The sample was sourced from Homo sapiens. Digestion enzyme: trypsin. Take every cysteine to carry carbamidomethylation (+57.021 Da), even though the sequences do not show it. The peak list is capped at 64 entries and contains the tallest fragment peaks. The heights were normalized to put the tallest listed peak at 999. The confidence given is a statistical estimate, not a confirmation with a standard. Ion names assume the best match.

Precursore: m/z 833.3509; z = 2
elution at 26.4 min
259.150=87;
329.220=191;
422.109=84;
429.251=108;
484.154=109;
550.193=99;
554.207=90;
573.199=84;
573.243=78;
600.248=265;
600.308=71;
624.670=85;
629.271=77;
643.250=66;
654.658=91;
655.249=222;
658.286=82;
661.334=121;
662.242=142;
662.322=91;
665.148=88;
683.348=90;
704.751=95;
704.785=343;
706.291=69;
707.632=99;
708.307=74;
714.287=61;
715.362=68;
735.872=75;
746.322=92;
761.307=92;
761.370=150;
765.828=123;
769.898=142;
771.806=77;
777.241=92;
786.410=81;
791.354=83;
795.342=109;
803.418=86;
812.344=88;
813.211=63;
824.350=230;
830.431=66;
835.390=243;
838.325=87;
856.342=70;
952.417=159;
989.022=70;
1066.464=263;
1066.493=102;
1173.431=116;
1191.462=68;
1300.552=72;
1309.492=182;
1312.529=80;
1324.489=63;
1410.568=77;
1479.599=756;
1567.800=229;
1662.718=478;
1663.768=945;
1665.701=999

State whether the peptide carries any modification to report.
Yes; phosphorylation on Y5 and oxidation on M10.

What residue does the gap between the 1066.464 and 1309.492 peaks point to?
With a residue mass of 243.030, tyrosine (Y) with phosphorylation matches the gap of 243.028.

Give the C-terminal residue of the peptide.
The residue is lysine (K).

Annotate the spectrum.
661.334 y5+
952.417 y8+ +GSM(+15.99)
1066.464 y10+ +GG
1309.492 y11+ +Y(+79.97)
655.249 y11++
704.785 y12++ +V
1479.599 y13+ +A
600.248 b5+
714.287 b7+ +GG
1191.462 b11+
1173.431 b11-H2O+
824.350 parent-H2O++
1665.701 parent+
550.193 int. SM(+15.99)WE

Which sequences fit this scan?
SVAVY(+79.97)GGGSM(+15.99)WEQAK
Posterior probability: 0.99